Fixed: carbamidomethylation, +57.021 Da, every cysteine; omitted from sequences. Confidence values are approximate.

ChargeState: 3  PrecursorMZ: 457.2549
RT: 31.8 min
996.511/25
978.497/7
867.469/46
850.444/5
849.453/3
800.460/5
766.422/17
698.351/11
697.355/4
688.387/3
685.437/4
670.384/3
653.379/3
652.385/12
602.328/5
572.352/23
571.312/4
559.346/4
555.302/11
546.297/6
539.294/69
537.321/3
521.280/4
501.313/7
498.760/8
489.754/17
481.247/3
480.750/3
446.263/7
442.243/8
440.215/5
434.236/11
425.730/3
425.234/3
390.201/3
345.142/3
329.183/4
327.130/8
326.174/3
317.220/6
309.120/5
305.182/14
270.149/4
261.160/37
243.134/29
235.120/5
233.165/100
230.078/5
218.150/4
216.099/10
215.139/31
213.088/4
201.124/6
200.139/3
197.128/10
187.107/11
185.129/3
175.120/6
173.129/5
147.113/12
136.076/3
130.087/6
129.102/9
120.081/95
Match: LFLETNLPHSAK - very strong, 99%
PTMs: none; Share of listed intensity explained: 78%; Bonds covered: 9 of 11; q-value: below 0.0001; Order not shown by the fragments: L1-F2, N6-L7
Fragment annotation: 120.08 F immonium, 129.10 y1-H2O, 130.09 y1-NH3, 147.11 y1, 200.14 y2-H2O, 201.12 y2-NH3, 215.14 internal LE-CO, 216.10 internal TN, 218.15 y2, 233.17 a2, 235.12 internal PH, 243.13 internal LE, 261.16 b2, 270.15 y5(2+), 305.18 y3, 327.13 internal ETN-H2O, 329.18 internal TNL, 345.14 internal ETN, 390.20 internal FLE, 425.23 y8-H2O(2+), 434.24 y8(2+), 442.24 y4, 489.75 y9-H2O(2+), 498.76 y9(2+), 521.28 y5-H2O, 539.29 y5, 546.30 y10-H2O(2+), 555.30 y10(2+), 766.42 y7, 849.45 y8-H2O, 850.44 y8-NH3, 867.47 y8, 978.50 y9-H2O, 996.51 y9

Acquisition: Species: Scophthalmus maximus. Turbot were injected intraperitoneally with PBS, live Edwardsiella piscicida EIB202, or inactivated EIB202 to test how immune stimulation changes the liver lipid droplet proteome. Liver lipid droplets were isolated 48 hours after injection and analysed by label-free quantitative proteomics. The sample: material: liver lipid droplets; time: 48 hours post-injection; treatment: PBS injection (control). Proteins were digested with trypsin. Acquisition details: instrument Q Exactive HF, fragmentation HCD.